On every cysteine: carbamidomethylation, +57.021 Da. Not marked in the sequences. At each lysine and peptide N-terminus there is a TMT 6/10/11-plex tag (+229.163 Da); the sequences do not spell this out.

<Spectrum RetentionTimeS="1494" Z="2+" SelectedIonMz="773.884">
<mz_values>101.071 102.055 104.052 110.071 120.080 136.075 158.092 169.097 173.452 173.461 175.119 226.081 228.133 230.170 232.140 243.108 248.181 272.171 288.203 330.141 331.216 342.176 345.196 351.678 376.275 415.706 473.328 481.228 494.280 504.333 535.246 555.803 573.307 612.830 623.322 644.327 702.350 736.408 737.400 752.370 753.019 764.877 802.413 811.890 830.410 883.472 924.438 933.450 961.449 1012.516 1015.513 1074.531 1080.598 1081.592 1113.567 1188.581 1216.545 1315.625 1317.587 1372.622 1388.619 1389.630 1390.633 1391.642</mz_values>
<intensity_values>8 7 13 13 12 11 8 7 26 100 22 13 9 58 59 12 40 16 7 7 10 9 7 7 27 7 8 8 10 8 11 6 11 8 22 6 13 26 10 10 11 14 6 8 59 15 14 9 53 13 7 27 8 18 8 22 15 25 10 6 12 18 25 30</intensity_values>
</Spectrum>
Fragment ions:
mz,ion
175.119,y1 +R
232.140,y2 +G
535.246,y5 +TSD
924.438,y8 +IFE
1216.545,y10 +YE
331.216,b1 +T
494.280,b2 +Y
623.322,b3 +E
736.408,b4 +I
883.472,b5 +F
1012.516,b6 +E
1113.567,b7 +T
1315.625,b9 +SD
158.092,y1-NH3
330.141,y3-NH3
764.877,precursor-H2O++
102.055,imm E
120.080,imm F
136.075,imm Y
230.170,tag ion
Match: TYEIFETSDGR
Estimated probability: 99%
Lower-ranked matches: none
Calculated monoisotopic mass: 1545.7514 Da | Explained intensity: 33% | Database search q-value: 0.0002 | Protein match: Testis-specific serine/threonine-protein kinase 2 (TSSK2, Q96PF2) | Neutral mass: 1545.753 Da | Order not shown by the fragments: S8-D9

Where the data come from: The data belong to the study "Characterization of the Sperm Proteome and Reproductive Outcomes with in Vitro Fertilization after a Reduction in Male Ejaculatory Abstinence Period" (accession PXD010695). The sample analysed here came from Homo sapiens. Sperm proteins digested with trypsin; label-free LC-MS/MS proteomics and analysis of lysine modifications (trimethyl, butyryl, propionyl, malonyl). The sample: material: sperm from semen; clinical group: normal. enzyme=trypsin. Note that the data were acquired on Orbitrap Fusion with HCD fragmentation.